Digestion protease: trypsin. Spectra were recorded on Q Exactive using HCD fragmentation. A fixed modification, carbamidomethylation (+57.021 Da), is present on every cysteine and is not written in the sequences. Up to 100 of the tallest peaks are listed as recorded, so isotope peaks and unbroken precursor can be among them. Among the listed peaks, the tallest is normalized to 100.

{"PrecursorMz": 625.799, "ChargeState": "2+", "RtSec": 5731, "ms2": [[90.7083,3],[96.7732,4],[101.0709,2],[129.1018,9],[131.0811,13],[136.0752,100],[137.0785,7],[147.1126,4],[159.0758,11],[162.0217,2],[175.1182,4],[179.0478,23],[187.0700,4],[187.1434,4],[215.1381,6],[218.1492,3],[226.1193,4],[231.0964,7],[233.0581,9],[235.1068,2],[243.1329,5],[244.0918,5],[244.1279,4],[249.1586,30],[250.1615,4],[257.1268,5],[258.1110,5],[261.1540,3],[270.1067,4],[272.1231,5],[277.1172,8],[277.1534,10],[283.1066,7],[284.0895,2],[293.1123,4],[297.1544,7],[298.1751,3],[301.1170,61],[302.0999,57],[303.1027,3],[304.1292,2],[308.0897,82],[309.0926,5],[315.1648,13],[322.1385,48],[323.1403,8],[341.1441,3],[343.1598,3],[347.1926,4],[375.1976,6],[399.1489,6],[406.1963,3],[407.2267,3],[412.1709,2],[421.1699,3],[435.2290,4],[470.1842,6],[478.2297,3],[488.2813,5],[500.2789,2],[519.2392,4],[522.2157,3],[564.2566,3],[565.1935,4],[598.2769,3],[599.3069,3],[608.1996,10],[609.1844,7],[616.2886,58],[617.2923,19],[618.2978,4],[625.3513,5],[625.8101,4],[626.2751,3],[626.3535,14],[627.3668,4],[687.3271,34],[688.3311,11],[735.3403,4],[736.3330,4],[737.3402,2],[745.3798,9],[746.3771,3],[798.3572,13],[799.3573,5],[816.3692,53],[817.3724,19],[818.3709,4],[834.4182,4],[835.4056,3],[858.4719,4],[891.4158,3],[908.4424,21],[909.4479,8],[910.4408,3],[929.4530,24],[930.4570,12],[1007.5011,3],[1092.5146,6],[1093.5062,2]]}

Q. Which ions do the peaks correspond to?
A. 147.1126 [y1]; 218.1492 [y2]; 347.1926 [y3]; 519.2392 [y5]; 616.2886 [y6]; 687.3271 [y7]; 816.3692 [y8]; 929.4530 [y9]; 1092.5146 [y10]; 159.0758 [b2]; 322.1385 [b3]; 129.1018 [y1-18]; 598.2769 [y6-18]; 798.3572 [y8-18]; 304.1292 [b3-18]; 131.0811 [a2]; 215.1381 [internal IE-28]; 226.1193 [internal APG]; 235.1068 [internal AY]; 243.1329 [internal IE]; 249.1586 [internal YI-28]; 270.1067 [internal PGD]; 277.1534 [internal YI]; 341.1441 [internal APGD]; 399.1489 [internal PGDE]; 406.1963 [internal YIE]; 470.1842 [internal PGDEA]; 136.0752 [Y immonium]; 137.0785 [Y immonium iso1]; 250.1615 [internal YI-28 iso1]; 323.1403 [b3 iso1]; 617.2923 [y6 iso1]; 618.2978 [y6 iso2]; 688.3311 [y7 iso1]; 799.3573 [y8-18 iso1]; 817.3724 [y8 iso1]; 818.3709 [y8 iso2]; 930.4570 [y9 iso1]

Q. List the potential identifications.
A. SAYIEAPGDEAK
Certainty: confident